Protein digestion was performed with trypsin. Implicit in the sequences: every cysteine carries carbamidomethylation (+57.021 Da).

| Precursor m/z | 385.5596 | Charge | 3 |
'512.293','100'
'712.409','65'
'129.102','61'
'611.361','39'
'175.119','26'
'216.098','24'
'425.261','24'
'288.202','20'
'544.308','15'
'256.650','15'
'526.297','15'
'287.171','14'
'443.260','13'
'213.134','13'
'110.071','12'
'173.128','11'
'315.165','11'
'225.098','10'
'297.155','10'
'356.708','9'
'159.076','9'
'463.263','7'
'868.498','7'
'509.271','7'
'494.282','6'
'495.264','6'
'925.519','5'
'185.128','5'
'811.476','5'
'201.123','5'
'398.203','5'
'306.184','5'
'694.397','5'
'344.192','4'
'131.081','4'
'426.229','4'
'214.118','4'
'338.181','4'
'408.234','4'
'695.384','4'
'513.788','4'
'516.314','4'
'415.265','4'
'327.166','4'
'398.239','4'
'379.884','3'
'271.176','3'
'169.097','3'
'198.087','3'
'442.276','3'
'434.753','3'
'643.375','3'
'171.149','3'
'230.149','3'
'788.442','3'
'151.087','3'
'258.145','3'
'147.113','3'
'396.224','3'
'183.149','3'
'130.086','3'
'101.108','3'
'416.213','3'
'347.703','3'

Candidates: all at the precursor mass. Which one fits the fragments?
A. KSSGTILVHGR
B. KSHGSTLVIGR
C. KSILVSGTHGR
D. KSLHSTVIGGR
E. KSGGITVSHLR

E, namely KSGGITVSHLR.

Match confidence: 99%
Fragment matches: a_1 (101.11) | imm H (110.07) | internal TV-CO (173.13) | y_1 (175.12) | internal TV (201.12) | y_3++ (213.13) | internal SH (225.10) | y_4++ (256.65) | y_2-NH3 (271.18) | y_2 (288.20) | y_5++ (306.18) | internal SGGI (315.17) | internal SHL (338.18) | y_6-H2O++ (347.70) | y_6++ (356.71) | precursor-NH3+++ (379.88) | y_3-NH3 (408.23) | a_5 (415.27) | y_3 (425.26) | b_5-NH3 (426.23) | b_5 (443.26) | y_4-H2O (494.28) | y_4-NH3 (495.26) | y_4 (512.29) | y_10++ (513.79) | a_6 (516.31) | b_6-H2O (526.30) | b_6 (544.31) | y_5 (611.36) | b_7 (643.38) | y_6-H2O (694.40) | y_6-NH3 (695.38) | y_6 (712.41)